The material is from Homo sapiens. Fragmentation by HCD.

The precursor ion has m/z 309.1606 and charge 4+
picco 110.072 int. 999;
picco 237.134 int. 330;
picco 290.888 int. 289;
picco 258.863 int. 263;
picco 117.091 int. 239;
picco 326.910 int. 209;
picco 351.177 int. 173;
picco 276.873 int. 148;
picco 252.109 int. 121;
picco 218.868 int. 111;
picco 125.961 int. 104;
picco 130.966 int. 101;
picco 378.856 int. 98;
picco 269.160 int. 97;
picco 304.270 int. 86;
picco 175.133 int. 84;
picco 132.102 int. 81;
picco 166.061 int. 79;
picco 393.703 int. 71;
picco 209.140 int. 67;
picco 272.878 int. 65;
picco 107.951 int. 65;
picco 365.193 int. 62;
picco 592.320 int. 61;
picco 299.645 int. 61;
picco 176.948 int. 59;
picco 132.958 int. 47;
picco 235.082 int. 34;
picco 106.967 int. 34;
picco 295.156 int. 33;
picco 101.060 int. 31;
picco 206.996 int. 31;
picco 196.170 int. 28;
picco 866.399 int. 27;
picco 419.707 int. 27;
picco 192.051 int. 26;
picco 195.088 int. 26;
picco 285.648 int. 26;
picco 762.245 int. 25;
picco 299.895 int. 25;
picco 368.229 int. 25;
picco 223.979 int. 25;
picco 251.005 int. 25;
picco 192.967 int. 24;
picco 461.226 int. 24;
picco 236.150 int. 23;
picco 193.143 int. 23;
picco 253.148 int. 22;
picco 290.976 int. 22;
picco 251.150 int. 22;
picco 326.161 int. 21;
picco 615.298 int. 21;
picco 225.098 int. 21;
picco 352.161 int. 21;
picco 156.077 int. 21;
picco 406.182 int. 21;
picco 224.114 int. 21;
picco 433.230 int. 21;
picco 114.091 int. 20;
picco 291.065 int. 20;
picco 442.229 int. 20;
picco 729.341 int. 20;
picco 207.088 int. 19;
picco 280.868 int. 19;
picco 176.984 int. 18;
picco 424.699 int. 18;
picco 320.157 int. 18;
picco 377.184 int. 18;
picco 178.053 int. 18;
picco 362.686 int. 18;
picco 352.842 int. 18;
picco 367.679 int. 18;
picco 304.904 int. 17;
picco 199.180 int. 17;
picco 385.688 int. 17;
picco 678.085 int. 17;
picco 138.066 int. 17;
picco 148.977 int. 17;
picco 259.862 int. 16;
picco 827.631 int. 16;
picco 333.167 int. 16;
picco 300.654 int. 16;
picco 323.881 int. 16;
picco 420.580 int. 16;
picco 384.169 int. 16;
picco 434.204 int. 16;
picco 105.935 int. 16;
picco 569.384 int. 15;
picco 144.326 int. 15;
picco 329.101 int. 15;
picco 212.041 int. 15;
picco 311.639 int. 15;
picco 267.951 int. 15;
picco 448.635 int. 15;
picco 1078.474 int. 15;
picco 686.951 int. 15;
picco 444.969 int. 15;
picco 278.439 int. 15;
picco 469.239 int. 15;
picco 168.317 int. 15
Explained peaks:
y1 +L 132.102
y2 +H 269.160
y3 +V 368.229
y4^2 +H 253.148
y5 +S 592.320
y6^2 +H 365.193
y7^2 +G 393.703
y8^2 +P 442.229
y8^3 295.156
y9^3 +N 333.167
y10^3 +H 378.856
b2 +VH 237.134
b3 +N 351.177
b7 729.341
b8 +H 866.399
y1-H2O 114.091
y2-H2O 251.150
b8-H2O^2 424.699
a2 209.140
precursor-NH3^4 304.904
int(HNPG) 406.182
int(HSHV) 461.226
int(PGHSHV) 615.298
imm H 110.072
Peptide candidates:
1. VHNPGHSHVHL - 99%
Mods: none; Elemental formula: C54H80N20O14; Theoretical neutral mass: 1232.6163 Da; Precursor error: -2.4 ppm; Intensity explained: 42%; From protein: Zinc transporter ZIP10 (SLC39A10, Q9ULF5); Taxon: Homo sapiens; Observed mass: 1232.613 Da; Stretches of unproven order: none